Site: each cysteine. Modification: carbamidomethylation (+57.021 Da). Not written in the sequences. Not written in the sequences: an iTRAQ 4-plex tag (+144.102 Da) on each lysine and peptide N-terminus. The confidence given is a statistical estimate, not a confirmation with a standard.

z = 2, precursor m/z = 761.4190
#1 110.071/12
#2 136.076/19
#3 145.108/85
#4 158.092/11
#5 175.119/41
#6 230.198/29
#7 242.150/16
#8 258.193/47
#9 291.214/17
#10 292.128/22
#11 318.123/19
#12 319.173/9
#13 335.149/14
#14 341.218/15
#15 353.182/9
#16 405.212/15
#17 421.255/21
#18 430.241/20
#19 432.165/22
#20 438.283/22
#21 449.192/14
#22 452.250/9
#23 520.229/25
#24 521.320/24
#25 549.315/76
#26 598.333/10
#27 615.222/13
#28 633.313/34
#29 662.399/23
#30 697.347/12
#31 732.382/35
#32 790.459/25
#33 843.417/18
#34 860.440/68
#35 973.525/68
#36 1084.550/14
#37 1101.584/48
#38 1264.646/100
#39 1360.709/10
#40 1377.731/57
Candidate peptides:
1. IYQLQVLANCR (confidence 0.99)
Calculated mass: 1520.8255 Da
From protein: Serine hydroxymethyltransferase, cytosolic (Shmt1, P50431)
Location: 320-330
Taxon: Mus musculus
Observed mass: 1520.823 Da
Order not shown by the fragments: none
Identified fragments: Y immonium = 136.076; whole tag = 145.108; y1-NH3 = 158.092; y1 = 175.119; a1 = 230.198; int QL = 242.150; b1 = 258.193; int YQ = 292.128; y2-NH3 = 318.123; y2 = 335.149; int LQV = 341.218; int YQL = 405.212; b2 = 421.255; y3-NH3 = 432.165; y3 = 449.192; y4 = 520.229; a3 = 521.320; b3 = 549.315; y5 = 633.313; b4 = 662.399; y6 = 732.382; b5 = 790.459; y7-NH3 = 843.417; y7 = 860.440; y8 = 973.525; y9-NH3 = 1084.550; y9 = 1101.584; y10 = 1264.646

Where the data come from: The material is from Mus musculus. For digestion, trypsin was used. The mass spectrometer used for acquisition was Q Exactive.